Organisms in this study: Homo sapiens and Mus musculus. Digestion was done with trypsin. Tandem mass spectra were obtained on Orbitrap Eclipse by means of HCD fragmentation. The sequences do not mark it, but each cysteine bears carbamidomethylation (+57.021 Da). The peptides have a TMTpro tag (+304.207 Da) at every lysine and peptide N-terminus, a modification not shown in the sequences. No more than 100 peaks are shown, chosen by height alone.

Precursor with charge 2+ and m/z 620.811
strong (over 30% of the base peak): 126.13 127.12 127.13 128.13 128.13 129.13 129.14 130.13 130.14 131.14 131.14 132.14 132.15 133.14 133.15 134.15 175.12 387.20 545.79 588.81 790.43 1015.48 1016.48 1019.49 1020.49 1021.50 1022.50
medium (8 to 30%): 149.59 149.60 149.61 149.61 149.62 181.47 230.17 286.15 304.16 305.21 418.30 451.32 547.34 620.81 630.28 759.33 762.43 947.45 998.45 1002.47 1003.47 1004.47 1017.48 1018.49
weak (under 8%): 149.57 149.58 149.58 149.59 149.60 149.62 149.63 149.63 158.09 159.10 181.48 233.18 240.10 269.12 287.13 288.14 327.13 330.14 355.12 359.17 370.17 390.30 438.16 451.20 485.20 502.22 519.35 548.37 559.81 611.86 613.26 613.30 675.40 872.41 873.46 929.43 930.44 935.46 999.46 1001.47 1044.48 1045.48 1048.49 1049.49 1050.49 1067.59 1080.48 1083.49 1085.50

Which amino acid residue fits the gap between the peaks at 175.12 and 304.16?
Delta = 129.04; match: glutamate (E) (residue mass 129.04).

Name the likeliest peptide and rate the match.
LEQDM[+15.9949]ER
ID confidence: confident, 98%

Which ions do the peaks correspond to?
| m/z | ion |
|---|---|
| 175.12 | y1 |
| 304.16 | y2 |
| 451.20 | y3 |
| 418.30 | b1 |
| 547.34 | b2 |
| 675.40 | b3 |
| 790.43 | b4 |
| 158.09 | y1-NH3 |
| 286.15 | y2-H2O |
| 287.13 | y2-NH3 |
| 387.20 | y3-CH4SO |
| 502.22 | y4-CH4SO |
| 630.28 | y5-CH4SO |
| 759.33 | y6-CH4SO |
| 873.46 | b5-CH4SO |
| 1048.49 | b6-H2O |
| 390.30 | a1 |
| 519.35 | a2 |
| 762.43 | a4 |
| 588.81 | parent-CH4SO++ |
| 620.81 | parent++ |
| 305.21 | intact tag |
| 126.13 | tag reporter |
| 127.12 | tag reporter |
| 127.13 | tag reporter |
| 128.13 | tag reporter |
| 128.13 | tag reporter |
| 129.13 | tag reporter |
| 129.14 | tag reporter |
| 130.13 | tag reporter |
| 130.14 | tag reporter |
| 131.14 | tag reporter |
| 131.14 | tag reporter |
| 132.14 | tag reporter |
| 132.15 | tag reporter |
| 133.14 | tag reporter |
| 133.15 | tag reporter |
| 134.15 | tag reporter |
| 1049.49 | b6-H2O 13C |
| 1050.49 | b6-H2O 13C2 |

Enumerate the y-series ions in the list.
y1, y2 and y3.

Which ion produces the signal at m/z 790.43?
m/z 790.43 is identified as b4, representing the first 4 residues (LEQD), charge 1+.

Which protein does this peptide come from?
Zinc finger CCCH domain-containing protein 15 (ZC3H15, Q8WU90, Homo sapiens), residues 270 to 276; it is shared, with other genes numbering 1.